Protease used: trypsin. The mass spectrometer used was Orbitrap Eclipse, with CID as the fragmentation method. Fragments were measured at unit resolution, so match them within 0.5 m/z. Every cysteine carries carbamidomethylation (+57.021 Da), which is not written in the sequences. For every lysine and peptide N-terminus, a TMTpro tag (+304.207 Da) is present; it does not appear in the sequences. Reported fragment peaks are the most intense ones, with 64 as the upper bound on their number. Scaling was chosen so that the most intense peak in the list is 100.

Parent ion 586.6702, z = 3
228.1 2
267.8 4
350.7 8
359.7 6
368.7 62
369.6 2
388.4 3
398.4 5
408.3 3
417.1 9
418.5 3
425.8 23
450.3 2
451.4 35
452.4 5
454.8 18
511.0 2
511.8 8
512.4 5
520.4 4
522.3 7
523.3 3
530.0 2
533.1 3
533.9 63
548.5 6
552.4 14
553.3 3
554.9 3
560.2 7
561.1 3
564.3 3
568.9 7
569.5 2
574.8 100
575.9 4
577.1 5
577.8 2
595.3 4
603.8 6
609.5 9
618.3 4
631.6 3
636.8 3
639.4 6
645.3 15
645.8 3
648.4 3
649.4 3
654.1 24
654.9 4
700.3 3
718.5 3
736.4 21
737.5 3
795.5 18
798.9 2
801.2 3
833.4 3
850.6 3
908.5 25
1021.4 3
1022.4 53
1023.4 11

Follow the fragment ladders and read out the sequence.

Taking the precursor at m/z 586.6702 with its charge of 3+, we get a neutral mass of 1756.989 Da.

Here is the y series, read from the C-terminus and starting from water plus a proton (19.018):
y1 451.4: +432.4 = K(+304.21)
y2 552.4: +101.0 = T
y3 639.4: +87.0 = S
y4 736.4: +97.0 = P
y5 850.6: +114.2 = N
Whole peptide (MH+) minus the last y ion: 907.4 = a gap, not read here

b ions: N-terminus first, starting mass one proton (1.007):
b(n) 648.4: +647.4 = a gap, not read here
b(n) 795.5: +147.1 = F
b(n) 908.5: +113.0 = L/I
b(n) 1022.4: +113.9 = N

The steps fix [gap 647.4]FLNPSTK, where a mass stands for residues that they leave open. L stands for leucine or isoleucine, which have the same mass.

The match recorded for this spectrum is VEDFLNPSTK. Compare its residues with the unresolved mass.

(+304.21)-VED accounts for the 647.4 gap (calc. 647.345).
Whole peptide: calculated 1756.986 Da, measured 1756.989.

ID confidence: 99%
Peaks accounted for: 368.7 = y4++, 425.8 = y5++, 451.4 = y1, 452.4 = y1 iso1, 454.8 = b5++, 511.8 = b6++, 552.4 = y2, 553.3 = y2 iso1, 603.8 = b8++, 639.4 = y3, 645.3 = b9-H2O++, 648.4 = b3, 654.1 = b9++, 718.5 = y4-H2O, 736.4 = y4, 737.5 = y4 iso1, 795.5 = b4, 850.6 = y5, 908.5 = b5, 1022.4 = b6, 1023.4 = b6 iso1